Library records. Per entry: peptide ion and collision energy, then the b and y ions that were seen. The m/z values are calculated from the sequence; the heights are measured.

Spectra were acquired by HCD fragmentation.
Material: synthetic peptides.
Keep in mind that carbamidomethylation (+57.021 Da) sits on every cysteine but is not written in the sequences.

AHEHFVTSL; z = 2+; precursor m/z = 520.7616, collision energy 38
110.071	12	immonium H
132.102	43	y1
209.103	39	b2
219.134	56	y2
238.106	8	b4++
311.640	28	b5++
320.182	5	y3
338.146	37	b3
361.174	12	b6++
411.698	3	b7++
475.205	100	b4
622.273	74	b5
721.342	22	b6
822.389	3	b7
909.421	1	b8

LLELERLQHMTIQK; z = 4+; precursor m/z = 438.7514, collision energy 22
147.113	3	y1
227.175	11	b2
310.675	1	y5++
379.205	2	y6++
466.262	8	y11+++
489.303	5	y4
509.277	100	y12+++
546.971	88	y13+++
566.827	2	b9++
577.827	1	y9++
620.344	3	y5
642.348	5	y10++
682.871	2	b11++
698.890	11	y11++
757.403	2	y6
763.411	5	y12++

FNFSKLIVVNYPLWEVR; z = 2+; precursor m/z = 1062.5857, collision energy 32
175.119	20	y1
262.119	60	b2
274.187	22	y2
403.230	5	y3
409.187	29	b3
496.219	16	b4
589.309	5	y4
624.314	13	b5
737.398	49	b6
799.446	38	y6
814.980	4	y13++
850.482	25	b7
949.551	7	b8
962.509	27	y7
1076.552	49	y8
1175.621	75	y9
1274.689	100	y10
1387.773	82	y11
1500.857	56	y12
1628.952	7	y13
1715.984	7	y14

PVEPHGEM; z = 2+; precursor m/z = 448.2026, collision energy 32
150.058	36	y1
197.128	56	b2
280.645	51	b5++
309.156	38	b6++
326.171	26	b3
336.122	3	y3
373.677	36	b7++
423.224	8	b4
473.181	85	y4
560.283	8	b5
570.234	100	y5
617.304	6	b6
699.277	20	y6
746.347	2	b7
798.345	32	y7